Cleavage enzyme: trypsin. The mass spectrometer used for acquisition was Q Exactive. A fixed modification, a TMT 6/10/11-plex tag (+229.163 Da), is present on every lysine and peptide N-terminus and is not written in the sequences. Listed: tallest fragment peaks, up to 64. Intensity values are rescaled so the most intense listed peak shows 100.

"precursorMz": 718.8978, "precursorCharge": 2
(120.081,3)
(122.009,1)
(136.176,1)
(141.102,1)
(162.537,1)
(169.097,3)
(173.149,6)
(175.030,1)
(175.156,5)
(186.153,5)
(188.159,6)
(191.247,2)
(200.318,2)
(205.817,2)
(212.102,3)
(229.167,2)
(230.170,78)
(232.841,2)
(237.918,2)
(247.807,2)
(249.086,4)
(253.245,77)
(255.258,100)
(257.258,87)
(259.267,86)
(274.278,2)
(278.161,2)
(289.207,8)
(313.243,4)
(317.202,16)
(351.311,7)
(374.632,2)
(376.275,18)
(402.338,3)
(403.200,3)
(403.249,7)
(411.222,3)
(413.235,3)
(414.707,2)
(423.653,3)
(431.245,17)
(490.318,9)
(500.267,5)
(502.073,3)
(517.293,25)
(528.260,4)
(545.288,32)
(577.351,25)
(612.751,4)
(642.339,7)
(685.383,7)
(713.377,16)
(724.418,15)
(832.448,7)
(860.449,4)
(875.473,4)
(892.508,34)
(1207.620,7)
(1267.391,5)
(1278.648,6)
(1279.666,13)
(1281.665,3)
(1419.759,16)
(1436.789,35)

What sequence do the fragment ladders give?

Precursor m/z 718.8978 at 2+ works out to 1435.781 Da neutral mass.

y series, read from the C-terminus, starting from water plus a proton (19.018):
y1 376.275: +357.257 = K(+229.16)
y2 490.318: +114.043 = N
y3 577.351: +87.033 = S
y4 724.418: +147.067 = F
y6 892.508: +168.090 = a gap that could be A + P
Remainder from the last y ion to MH+: 544.28 = a gap that could be E + W, after taking off the terminal +229.16

Series: b; read from: N-terminus; start: a proton (1.007):
b1 317.202: +316.195 = S with the terminal +229.16
b2 431.245: +114.043 = N
b3 545.288: +114.043 = N
b4 642.339: +97.051 = P
b5 713.377: +71.038 = A
b6 860.449: +147.072 = F
From: last b ion; to: whole peptide (MH+ - H2O); difference: 558.33 = an unresolved gap

Result: SNNPAFSNK, 1435.783 Da (calculated).

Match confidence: confident
Ion assignments:
120.081  imm F
230.170  cleaved tag
289.207  a1
317.202  b1
376.275  y1
403.200  int(PAFS)
403.249  a2
413.235  b2-H2O
431.245  b2
490.318  y2
517.293  a3
528.260  b3-NH3
545.288  b3
577.351  y3
642.339  b4
685.383  a5
713.377  b5
724.418  y4
832.448  a6
860.449  b6
875.473  y6-NH3
892.508  y6
1436.789  precursor